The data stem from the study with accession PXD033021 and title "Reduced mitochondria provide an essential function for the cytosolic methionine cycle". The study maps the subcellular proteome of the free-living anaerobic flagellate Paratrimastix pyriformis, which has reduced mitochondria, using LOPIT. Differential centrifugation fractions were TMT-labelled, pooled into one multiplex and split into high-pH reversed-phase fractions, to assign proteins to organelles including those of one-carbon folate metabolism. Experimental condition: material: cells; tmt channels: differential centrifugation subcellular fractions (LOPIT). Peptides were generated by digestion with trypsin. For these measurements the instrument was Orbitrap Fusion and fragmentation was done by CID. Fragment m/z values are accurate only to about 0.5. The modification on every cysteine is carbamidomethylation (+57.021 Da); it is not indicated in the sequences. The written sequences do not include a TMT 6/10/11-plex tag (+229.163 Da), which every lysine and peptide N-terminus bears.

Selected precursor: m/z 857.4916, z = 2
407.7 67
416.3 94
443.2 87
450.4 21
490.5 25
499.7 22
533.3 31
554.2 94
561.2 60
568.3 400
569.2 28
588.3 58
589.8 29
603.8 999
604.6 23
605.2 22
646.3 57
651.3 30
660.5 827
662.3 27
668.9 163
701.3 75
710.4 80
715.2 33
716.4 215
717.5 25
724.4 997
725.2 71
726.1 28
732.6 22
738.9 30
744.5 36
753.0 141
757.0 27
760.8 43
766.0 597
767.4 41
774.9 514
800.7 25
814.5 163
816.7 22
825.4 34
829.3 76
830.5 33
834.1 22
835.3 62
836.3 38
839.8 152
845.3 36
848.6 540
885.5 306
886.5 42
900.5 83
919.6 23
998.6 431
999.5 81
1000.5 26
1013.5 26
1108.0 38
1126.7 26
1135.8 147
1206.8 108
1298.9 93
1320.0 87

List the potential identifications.
- ADTALLALHALQTF (secure, 99%)

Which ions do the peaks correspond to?
416.3: b2
568.3: b9²⁺
588.3: b4
603.8: b10²⁺
660.5: b11²⁺
716.4: y6
717.5: y6 isotope
724.4: b12²⁺
774.9: b13²⁺
814.5: b6
848.6: parent-H2O²⁺
885.5: b7
886.5: b7 isotope
900.5: y8
998.6: b8
999.5: b8 isotope
1013.5: y9
1126.7: y10
1135.8: b9
1206.8: b10
1298.9: y12
1320.0: b11